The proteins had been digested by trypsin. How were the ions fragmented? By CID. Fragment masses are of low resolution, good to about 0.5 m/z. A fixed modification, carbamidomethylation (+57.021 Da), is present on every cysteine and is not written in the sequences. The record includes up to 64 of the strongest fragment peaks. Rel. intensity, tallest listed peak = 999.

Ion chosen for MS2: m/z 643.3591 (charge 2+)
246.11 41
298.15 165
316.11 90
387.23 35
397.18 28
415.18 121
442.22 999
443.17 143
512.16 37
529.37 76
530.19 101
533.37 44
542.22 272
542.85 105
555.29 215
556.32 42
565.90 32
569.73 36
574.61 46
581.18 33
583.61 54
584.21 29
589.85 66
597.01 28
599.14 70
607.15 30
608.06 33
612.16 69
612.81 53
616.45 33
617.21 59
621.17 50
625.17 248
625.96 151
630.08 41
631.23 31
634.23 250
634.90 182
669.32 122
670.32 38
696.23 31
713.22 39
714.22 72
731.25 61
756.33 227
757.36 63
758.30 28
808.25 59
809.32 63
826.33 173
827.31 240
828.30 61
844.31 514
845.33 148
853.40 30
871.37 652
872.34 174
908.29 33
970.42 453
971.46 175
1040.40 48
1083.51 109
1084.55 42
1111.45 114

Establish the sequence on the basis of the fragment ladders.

The precursor, m/z 643.3591 with charge state 2+, has neutral mass 1284.704 Da.

y-ion series, C-terminus onward, starting at 19.018 (water plus a proton):
y2 246.11: +227.09 = a gap (could be A + R, or K/Q + V, or L/I + N, in either order)
y4 442.22: +196.11 = a gap (could be P + V, in either order)
y5 555.29: +113.07 = L/I
y6 669.32: +114.03 = N
y7 756.33: +87.01 = S
y8 871.37: +115.04 = D
y9 970.42: +99.05 = V
y10 1083.51: +113.09 = L/I
Interval from the last y ion to the full peptide (MH+): 202.20 = a gap (could be A + M, or D + S, or T + T, in either order)

b ions in order from the N-terminus, measured from a proton (1.007):
b ion 316.11: +315.10 = a gap (could be E + W, in either order)
b ion 415.18: +99.07 = V
b ion 530.19: +115.01 = D
b ion 617.21: +87.02 = S
b ion 731.25: +114.04 = N
b ion 844.31: +113.06 = L/I
b ion 1040.40: +196.09 = a gap (could be P + V, in either order)
b ion 1111.45: +71.05 = A
Going from the last b ion to the whole peptide (MH+ minus water): 156.25 = R

These steps get as far as [202.20]LVDSNL[196.09]AR, leaving the gaps open. Each L may be isoleucine.

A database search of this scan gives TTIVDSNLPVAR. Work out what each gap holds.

202.20: TT, 202.095 by calculation
196.09: PV, 196.121 by calculation
Calculated mass 1284.704 Da; observed 1284.704 Da.

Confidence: 0.99
Matched peaks: 246.11 is y2, 298.15 is b3-H2O, 316.11 is b3, 387.23 is a4, 397.18 is b4-H2O, 415.18 is b4, 442.22 is y4, 443.17 is y4 M+1, 512.16 is b5-H2O, 530.19 is b5, 542.22 is y10 2+, 555.29 is y5, 556.32 is y5 M+1, 599.14 is b6-H2O, 617.21 is b6, 634.23 is p-H2O 2+, 669.32 is y6, 670.32 is y6 M+1, 713.22 is b7-H2O, 714.22 is b7-NH3, 731.25 is b7, 756.33 is y7, 757.36 is y7 M+1, 826.33 is b8-H2O, 827.31 is b8-NH3, 828.30 is b8-NH3 M+1, 844.31 is b8, 845.33 is b8 M+1, 853.40 is y8-H2O, 871.37 is y8, 872.34 is y8 M+1, 970.42 is y9, 971.46 is y9 M+1, 1040.40 is b10, 1083.51 is y10, 1084.55 is y10 M+1, 1111.45 is b11